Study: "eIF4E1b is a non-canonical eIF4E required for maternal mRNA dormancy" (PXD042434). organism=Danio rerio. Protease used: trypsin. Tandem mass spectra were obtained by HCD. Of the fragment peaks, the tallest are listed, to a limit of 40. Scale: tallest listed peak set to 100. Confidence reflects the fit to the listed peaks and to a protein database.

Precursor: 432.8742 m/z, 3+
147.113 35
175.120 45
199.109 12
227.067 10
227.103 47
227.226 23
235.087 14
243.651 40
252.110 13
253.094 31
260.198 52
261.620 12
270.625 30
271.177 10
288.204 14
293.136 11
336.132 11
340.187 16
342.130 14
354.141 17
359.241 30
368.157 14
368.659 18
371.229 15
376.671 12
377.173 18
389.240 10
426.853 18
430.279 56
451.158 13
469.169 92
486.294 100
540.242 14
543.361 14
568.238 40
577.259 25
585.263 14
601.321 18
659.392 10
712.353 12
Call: SEHDVQDPELK
Posterior probability: 0.99
Also possible: nothing close
Mods: none
Formula: C54H85N15O22
Matched intensity: 60%
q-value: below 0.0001
From protein: Novel protein similar to human proliferation-associated 2G4 protein (PA2G4) (pa2g4a, Q8AW82)
Location: 344-354
Taxon: Danio rerio
Measured neutral mass: 1295.601 Da
Peak labels: y1 = 147.11, y2 = 260.20, y3 = 389.24, y4 = 486.29, y4(2+) = 243.65, y5 = 601.32, b3 = 354.14, b4 = 469.17, b4(2+) = 235.09, b5 = 568.24, y3-H2O = 371.23, y6-NH3 = 712.35, b3-H2O = 336.13, b4-H2O = 451.16, a5 = 540.24, PE-CO internal = 199.11, PE internal = 227.10, HD internal = 253.09, PEL internal = 340.19, DPE internal = 342.13